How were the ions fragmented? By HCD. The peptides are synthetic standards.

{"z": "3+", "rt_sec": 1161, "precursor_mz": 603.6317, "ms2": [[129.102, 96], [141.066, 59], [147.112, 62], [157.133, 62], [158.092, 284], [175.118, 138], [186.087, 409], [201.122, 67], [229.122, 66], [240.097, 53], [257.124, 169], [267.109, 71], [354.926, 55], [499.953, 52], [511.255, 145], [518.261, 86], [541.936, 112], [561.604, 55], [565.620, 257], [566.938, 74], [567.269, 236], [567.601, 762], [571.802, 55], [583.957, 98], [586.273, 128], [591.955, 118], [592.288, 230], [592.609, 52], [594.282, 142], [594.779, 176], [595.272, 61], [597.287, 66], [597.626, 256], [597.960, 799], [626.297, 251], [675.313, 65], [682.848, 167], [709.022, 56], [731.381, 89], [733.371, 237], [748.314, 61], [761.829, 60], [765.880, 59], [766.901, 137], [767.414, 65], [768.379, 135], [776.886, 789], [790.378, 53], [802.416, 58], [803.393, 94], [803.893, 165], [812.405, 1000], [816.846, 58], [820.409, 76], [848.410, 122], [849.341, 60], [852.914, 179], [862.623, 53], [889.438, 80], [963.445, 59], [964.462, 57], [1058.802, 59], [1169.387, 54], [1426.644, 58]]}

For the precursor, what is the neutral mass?
In daltons, 1807.873, from (m/z − 1.00728) × 3.

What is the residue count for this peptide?
Its length is 15 residues.

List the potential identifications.
  NAASTLTERPC[+57.0215]YNRR, 99%

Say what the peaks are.
y1 (175.118); y7²⁺ (511.255); y9²⁺ (626.297); y10²⁺ (682.848); y11²⁺ (733.371); y12²⁺ (776.886); y12³⁺ (518.261); y13²⁺ (812.405); y13³⁺ (541.936); y14³⁺ (565.620); b2 (186.087); b3 (257.124); y8-NH3²⁺ (567.269); y12-NH3²⁺ (768.379); y13-H2O²⁺ (803.393); y13-NH3²⁺ (803.893); b3-NH3 (240.097); b11-H2O²⁺ (592.288); a2 (158.092); p-H2O³⁺ (597.626); p-NH3³⁺ (597.960)